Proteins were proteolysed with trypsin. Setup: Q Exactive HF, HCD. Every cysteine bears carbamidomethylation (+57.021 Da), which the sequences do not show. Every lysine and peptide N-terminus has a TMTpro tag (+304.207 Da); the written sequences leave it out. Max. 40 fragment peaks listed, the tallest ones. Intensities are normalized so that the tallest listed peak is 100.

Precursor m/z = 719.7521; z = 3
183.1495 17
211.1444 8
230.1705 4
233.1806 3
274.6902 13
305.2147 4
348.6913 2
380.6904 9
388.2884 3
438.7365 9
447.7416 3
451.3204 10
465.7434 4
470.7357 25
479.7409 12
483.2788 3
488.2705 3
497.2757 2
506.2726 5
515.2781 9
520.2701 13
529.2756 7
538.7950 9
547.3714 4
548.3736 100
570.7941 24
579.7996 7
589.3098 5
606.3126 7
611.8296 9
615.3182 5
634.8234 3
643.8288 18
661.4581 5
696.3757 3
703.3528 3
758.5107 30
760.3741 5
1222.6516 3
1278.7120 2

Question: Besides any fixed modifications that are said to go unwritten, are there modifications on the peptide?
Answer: Yes, record oxidation on M1.

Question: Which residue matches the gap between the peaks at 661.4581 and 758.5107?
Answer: The gap comes to 97.0526. The residue that fits is proline (P), residue mass 97.0528.

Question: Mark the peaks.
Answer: 183.1495 is int. LP-CO | 211.1444 is int. LP | 274.6902 is y2++ | 305.2147 is whole tag | 380.6904 is b5++ | 451.3204 is y1 | 470.7357 is b7-H2O++ | 479.7409 is b7++ | 520.2701 is b8-H2O++ | 529.2756 is b8++ | 548.3736 is y2 | 570.7941 is b9-H2O++ | 579.7996 is b9++ | 589.3098 is b2 | 606.3126 is b10-H2O++ | 615.3182 is b10++ | 634.8234 is b11-H2O++ | 643.8288 is b11++ | 661.4581 is y3 | 696.3757 is b5-CH4SO | 703.3528 is b4 | 758.5107 is y4 | 760.3741 is b5 | 1222.6516 is b11-CH4SO

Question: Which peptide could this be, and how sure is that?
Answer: M[+15.9949]HGGGPTVTAGLPLPK, probability 0.99

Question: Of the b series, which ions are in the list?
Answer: b2, b4, b5, b7, b8, b9, b10 and b11.

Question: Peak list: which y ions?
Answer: y1, y2, y3 and y4.

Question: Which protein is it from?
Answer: C-1-tetrahydrofolate synthase, cytoplasmic (MTHFD1, P11586), residues 706 to 721.